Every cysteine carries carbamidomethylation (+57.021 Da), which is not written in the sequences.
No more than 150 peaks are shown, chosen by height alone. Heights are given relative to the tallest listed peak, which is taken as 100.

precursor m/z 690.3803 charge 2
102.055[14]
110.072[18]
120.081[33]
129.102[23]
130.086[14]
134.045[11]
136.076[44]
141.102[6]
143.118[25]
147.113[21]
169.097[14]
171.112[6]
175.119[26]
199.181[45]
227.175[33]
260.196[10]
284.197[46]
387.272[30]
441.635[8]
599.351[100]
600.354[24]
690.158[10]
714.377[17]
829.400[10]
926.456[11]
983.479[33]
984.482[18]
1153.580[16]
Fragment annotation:
175.12 → y1 +R
387.27 → y3 +LV
599.35 → y5 +PD
714.38 → y6 +D
829.40 → y7 +D
926.46 → y8 +P
983.48 → y9 +G
1153.58 → y11 +GI
227.18 → b2 +IL
284.20 → b3 +G
199.18 → a2
143.12 → internal LG-CO
171.11 → internal LG
600.35 → y5 13C
984.48 → y9 13C
Sequences that fit: {"ILGIGPDDPDLVR": "secure"}
Formula: C61H102N16O20
Calculated mass: 1378.7456 Da
Precursor error: +0.3 ppm
Explained intensity: 66%
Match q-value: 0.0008
Measured neutral mass: 1378.746 Da
Stretches of unproven order: P9-D10, L11-V12

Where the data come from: The biological source of the sample is Rattus norvegicus. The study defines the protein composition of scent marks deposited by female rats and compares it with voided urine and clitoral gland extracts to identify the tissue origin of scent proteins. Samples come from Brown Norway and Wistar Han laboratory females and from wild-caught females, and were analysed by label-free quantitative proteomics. Digestion of the proteins employed trypsin.